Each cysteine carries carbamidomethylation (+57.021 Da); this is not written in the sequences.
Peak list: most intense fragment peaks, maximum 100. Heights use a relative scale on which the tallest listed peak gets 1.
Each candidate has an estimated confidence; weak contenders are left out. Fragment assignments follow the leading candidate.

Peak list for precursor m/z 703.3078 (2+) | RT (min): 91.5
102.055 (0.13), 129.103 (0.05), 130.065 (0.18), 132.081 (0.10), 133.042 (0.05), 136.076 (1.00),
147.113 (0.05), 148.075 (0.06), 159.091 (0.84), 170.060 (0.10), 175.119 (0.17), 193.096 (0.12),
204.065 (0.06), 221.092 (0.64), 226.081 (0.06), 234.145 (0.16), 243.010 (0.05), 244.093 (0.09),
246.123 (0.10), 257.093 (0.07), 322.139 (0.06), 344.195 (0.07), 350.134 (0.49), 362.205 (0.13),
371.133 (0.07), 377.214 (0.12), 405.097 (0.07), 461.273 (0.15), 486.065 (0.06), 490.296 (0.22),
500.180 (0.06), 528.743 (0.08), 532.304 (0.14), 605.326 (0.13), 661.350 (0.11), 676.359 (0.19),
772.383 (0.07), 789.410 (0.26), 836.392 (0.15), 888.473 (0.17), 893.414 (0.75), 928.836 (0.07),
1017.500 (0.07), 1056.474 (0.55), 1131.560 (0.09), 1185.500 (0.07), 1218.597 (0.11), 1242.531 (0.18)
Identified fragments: imm. E at 102.06, imm. C(cam) at 133.04, imm. Y at 136.08, y1+ at 175.12, a2+ at 193.10, b2+ at 221.09, a3+ at 322.14, b3+ at 350.13, y3+ at 377.21, y4+ at 490.30, y9++ at 528.74, y5+ at 605.33, y6+ at 676.36, y7+ at 836.39, y8+ at 893.41, y9+ at 1056.47, y10+ at 1185.50, y11+ at 1242.53
ID: YGEYGCADLTTR - 99%
Theoretical neutral mass: 1404.5980 Da
Intensity explained: 58%
Backbone bonds with an ion: 10 of 11
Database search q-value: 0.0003
Protein: Ferredoxin--nitrite reductase, chloroplastic (Nii1;2, Q4LEX0)
Protein's organism: Physcomitrium patens
Order not fixed by the main ion series: none

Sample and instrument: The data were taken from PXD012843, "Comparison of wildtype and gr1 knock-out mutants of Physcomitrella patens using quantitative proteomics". This sample is of Physcomitrium patens origin. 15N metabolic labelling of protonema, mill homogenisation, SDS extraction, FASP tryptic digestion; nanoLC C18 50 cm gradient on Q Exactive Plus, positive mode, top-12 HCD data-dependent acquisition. The sample: material: protonema; treatment: high light; time: 1 h; mixed genotypes: wild type background (plastid roGFP2 sensor line) and gr1 knockout. Cleavage enzyme: trypsin. Acquired with HCD fragmentation.